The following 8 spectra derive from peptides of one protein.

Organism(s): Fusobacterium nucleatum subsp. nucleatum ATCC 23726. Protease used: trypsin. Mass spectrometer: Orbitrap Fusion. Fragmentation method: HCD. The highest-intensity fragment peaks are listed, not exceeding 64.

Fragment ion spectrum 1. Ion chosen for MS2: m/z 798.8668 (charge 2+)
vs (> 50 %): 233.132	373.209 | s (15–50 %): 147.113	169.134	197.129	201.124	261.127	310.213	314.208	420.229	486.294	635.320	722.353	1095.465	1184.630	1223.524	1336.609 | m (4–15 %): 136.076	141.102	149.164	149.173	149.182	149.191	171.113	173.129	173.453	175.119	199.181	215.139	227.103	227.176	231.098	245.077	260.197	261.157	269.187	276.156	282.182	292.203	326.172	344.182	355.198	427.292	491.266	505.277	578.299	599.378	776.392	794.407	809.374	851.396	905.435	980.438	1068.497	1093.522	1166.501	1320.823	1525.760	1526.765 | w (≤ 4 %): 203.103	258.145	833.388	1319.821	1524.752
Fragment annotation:
  147.113 y1
  171.113 int. LG
  197.129 b2-64
  199.181 int. IL-28
  227.176 int. IL
  233.132 a2
  245.077 int. DE
  260.197 y2
  261.127 b2
  310.213 b3-64
  420.229 y3
  491.266 y4
  578.299 y5
  635.320 y6
  722.353 y7
  833.388 y8-18
  851.396 y8
  980.438 y9
  1095.465 y10
  1166.501 y11
  1223.524 y12
  1336.609 y13
Best candidate: M(+15.99)ILGADEESGSAC(+57.02)LK (almost certain)

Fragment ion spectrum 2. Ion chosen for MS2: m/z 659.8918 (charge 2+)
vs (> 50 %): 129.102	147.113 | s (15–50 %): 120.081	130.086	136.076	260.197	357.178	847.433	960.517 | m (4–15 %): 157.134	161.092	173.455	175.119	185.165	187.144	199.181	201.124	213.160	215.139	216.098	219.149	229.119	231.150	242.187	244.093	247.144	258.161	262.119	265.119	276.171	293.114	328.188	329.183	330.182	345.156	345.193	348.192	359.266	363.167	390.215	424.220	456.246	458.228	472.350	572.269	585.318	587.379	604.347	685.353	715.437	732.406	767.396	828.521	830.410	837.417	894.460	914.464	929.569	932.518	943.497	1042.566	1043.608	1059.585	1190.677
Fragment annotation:
  120.081 Imm-F
  129.102 y1-18
  130.086 y1-17
  147.113 y1
  185.165 int. LV-28
  187.144 int. TL-28
  201.124 int. DL-28
  213.160 int. LV
  215.139 int. TL
  216.098 int. NT
  229.119 int. DL
  242.187 y2-18
  244.093 int. QD
  258.161 b2-18
  260.197 y2
  262.119 int. FN
  276.171 b2
  328.188 int. DLV
  329.183 int. NTL
  345.156 int. FNT-18
  357.178 int. LQD
  359.266 y3
  363.167 int. FNT
  390.215 b3
  424.220 b7^2
  456.246 int. QDLV
  458.228 int. TLQD
  472.350 y4
  587.379 y5
  604.347 b5
  715.437 y6
  732.406 b6
  828.521 y7
  830.410 b7-17
  847.433 b7
  929.569 y8
  932.518 a8
  943.497 b8-17
  960.517 b8
  1042.566 b9-17
  1043.608 y9
  1059.585 b9
  1190.677 y10
Best candidate: KFNTLQDLVIK (almost certain)

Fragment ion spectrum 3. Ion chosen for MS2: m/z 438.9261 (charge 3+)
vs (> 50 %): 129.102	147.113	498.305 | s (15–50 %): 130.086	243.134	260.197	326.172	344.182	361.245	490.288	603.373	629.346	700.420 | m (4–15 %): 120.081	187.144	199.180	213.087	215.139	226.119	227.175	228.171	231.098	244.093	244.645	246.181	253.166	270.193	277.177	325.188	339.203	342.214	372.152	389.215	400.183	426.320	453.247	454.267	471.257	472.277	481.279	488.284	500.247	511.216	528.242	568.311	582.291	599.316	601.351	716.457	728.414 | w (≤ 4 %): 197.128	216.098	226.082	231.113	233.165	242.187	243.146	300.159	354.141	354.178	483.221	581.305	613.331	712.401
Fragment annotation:
  129.102 y1-18
  130.086 y1-17
  147.113 y1
  228.171 b2
  242.187 y2-18
  260.197 y2
  300.159 b5^2
  325.188 b3-17
  326.172 int. IET-18
  342.214 b3
  344.182 int. IET
  354.141 int. NEQ-18
  361.245 y3
  372.152 int. NEQ
  453.247 b4-18
  471.257 b4
  472.277 y4-18
  490.288 y4
  500.247 int. KNEQ
  581.305 b5-18
  582.291 b5-17
  599.316 b5
  603.373 y5
  712.401 b6
  716.457 y6
Best candidate: VKNEQIIETIK (almost certain)

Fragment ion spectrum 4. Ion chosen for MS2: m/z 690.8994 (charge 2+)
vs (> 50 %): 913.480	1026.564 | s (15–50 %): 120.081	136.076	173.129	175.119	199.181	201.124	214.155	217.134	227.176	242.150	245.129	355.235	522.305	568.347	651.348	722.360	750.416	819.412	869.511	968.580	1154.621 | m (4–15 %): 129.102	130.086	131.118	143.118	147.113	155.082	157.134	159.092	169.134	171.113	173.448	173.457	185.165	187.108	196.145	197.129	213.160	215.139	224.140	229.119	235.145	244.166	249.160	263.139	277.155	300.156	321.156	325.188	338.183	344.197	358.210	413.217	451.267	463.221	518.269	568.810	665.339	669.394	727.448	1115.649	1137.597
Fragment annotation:
  136.076 Imm-Y
  175.119 y1
  199.181 a2
  201.124 int. VE-28
  214.155 int. LQ-28
  227.176 b2
  229.119 int. VE
  235.145 int. YV-28
  242.150 int. LQ
  249.160 int. IY-28
  263.139 int. YV
  277.155 int. IY
  300.156 int. VEA
  321.156 y2-17
  338.183 y2
  355.235 b3
  451.267 y3
  463.221 int. YVEA
  522.305 y4
  568.810 y9-18^2
  651.348 y5
  750.416 y6
  913.480 y7
  1026.564 y8
  1137.597 y9-17
  1154.621 y9
Best candidate: LLQIYVEAIYR (almost certain)

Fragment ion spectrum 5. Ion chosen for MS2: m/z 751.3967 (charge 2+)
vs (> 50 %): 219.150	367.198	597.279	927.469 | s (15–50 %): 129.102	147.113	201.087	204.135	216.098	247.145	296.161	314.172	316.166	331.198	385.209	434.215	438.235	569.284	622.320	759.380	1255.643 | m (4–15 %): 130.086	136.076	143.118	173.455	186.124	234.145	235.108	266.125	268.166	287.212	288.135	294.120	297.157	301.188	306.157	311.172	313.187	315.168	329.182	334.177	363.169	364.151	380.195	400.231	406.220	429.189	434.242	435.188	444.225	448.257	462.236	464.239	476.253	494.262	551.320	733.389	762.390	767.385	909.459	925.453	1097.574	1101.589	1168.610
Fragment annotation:
  129.102 y1-18
  130.086 y1-17
  136.076 Imm-Y
  147.113 y1
  216.098 int. SAG
  219.150 a2
  234.145 y2
  235.108 int. FS
  247.145 b2
  266.125 int. AHG
  268.166 int. GIP
  306.157 int. PAH
  313.187 y3-18
  314.172 y3-17
  316.166 b3-18
  329.182 int. SAGI
  331.198 y3
  334.177 b3
  363.169 int. FSAG
  380.195 y7^2
  429.189 int. HGAY
  434.215 int. PAHGA
  434.242 a5
  444.225 b5-18
  462.236 b5
  464.239 y9^2
  476.253 y4-18
  494.262 y4
  597.279 int. PAHGAY
  622.320 y6
  759.380 y7
  909.459 y9-18
  927.469 y9
  1097.574 y11
  1168.610 y12
  1255.643 y13
Best candidate: VFSAGIPAHGAYPSK (almost certain)

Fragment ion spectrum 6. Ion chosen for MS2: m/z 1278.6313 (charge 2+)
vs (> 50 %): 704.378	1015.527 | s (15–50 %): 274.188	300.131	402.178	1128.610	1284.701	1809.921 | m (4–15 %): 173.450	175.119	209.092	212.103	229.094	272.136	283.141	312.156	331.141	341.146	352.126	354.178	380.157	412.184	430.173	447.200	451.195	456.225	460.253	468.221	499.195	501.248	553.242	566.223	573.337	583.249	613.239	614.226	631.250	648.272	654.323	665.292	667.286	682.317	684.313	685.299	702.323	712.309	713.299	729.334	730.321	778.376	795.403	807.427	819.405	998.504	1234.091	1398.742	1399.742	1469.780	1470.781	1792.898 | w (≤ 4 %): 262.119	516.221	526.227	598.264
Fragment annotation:
  175.119 y1
  212.103 int. PN
  229.094 b3
  262.119 int. FN
  272.136 a4
  274.188 y2
  300.131 b4
  312.156 int. PVD
  341.146 int. PNE
  412.184 int. PNEA
  430.173 b5-17
  447.200 b5
  460.253 y4
  526.227 int. PNEAN
  573.337 y5
  583.249 int. PNEANG
  631.250 b7-17
  648.272 b7
  704.378 y6
  729.334 b8-18
  730.321 b8-17
  819.405 y7
  1015.527 y9
  1128.610 y10
  1284.701 y12
  1398.742 y13
  1399.742 y13 13C
  1469.780 y14
  1470.781 y14 13C
  1792.898 y17-17
  1809.921 y17
Best candidate: GGNAFNSVPNEANGVIPVDMLGEVR (almost certain)

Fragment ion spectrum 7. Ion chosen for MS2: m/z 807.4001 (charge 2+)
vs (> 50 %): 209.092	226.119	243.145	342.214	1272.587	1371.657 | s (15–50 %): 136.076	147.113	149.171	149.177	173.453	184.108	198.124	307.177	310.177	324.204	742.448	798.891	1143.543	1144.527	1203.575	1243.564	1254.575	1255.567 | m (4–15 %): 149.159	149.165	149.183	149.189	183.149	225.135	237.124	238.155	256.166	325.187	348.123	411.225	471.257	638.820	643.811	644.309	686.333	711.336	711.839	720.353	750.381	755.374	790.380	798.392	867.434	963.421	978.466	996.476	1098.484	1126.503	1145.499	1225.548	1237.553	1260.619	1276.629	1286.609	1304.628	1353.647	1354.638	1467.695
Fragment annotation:
  136.076 Imm-Y
  147.113 y1
  225.135 b2-18
  226.119 b2-17
  243.145 b2
  310.177 y2
  324.204 b3-18
  325.187 b3-17
  342.214 b3
  411.225 y3
  471.257 b4
  643.811 b11-18^2
  644.309 b11-17^2
  686.333 y11^2
  711.336 y6
  750.381 y12^2
  798.392 prec-18^2
  798.891 prec-17^2
  867.434 y7
  978.466 y8-18
  996.476 y8
  1143.543 y9
  1203.575 b10
  1254.575 y10-18
  1255.567 y10-17
  1272.587 y10
  1276.629 a11
  1286.609 b11-18
  1304.628 b11
  1353.647 y11-18
  1354.638 y11-17
  1371.657 y11
  1467.695 b12
Best candidate: NKVEFEREGNTYK (almost certain)

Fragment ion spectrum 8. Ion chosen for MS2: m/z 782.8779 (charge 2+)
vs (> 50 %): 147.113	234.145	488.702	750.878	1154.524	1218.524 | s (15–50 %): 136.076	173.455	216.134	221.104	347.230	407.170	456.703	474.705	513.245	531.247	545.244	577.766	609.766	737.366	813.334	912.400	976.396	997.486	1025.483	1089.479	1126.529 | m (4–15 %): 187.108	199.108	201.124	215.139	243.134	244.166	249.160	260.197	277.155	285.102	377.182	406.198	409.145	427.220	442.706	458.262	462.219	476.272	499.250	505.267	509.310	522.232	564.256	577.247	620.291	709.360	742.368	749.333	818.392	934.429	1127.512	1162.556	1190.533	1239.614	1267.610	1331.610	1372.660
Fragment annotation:
  136.076 Imm-Y
  147.113 y1
  201.124 int. IS
  215.139 int. LE-28
  216.134 y2-18
  221.104 b2-64
  234.145 y2
  243.134 int. LE
  249.160 int. YL-28
  277.155 int. YL
  285.102 b2
  347.230 y3
  406.198 int. EYL
  407.170 b6^2
  458.262 y4-18
  476.272 y4
  488.702 b7^2
  505.267 b4-64
  545.244 b8^2
  609.766 b9^2
  620.291 b5-64
  709.360 y11^2
  749.333 b6-64
  750.878 prec-64^2
  813.334 b6
  912.400 b7-64
  976.396 b7
  1025.483 b8-64
  1089.479 b8
  1154.524 b9-64
  1190.533 a9
  1218.524 b9
  1267.610 b10-64
  1331.610 b10
Best candidate: M(+15.99)HQRDEYLEISK (almost certain)

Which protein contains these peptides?
Putative dipeptidase (pepD2, D5RFX7).

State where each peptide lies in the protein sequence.
MILGADEESGSACLK (142-156), KFNTLQDLVIK (194-204), GGNAFNSVPNEANGVIPVDMLGEVR (205-229), NKVEFEREGNTYK (232-244), VFSAGIPAHGAYPSK (245-259), VKNEQIIETIK (339-349), MHQRDEYLEISK (424-435), LLQIYVEAIYR (439-449).

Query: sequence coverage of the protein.
113 of 452 residues (25%).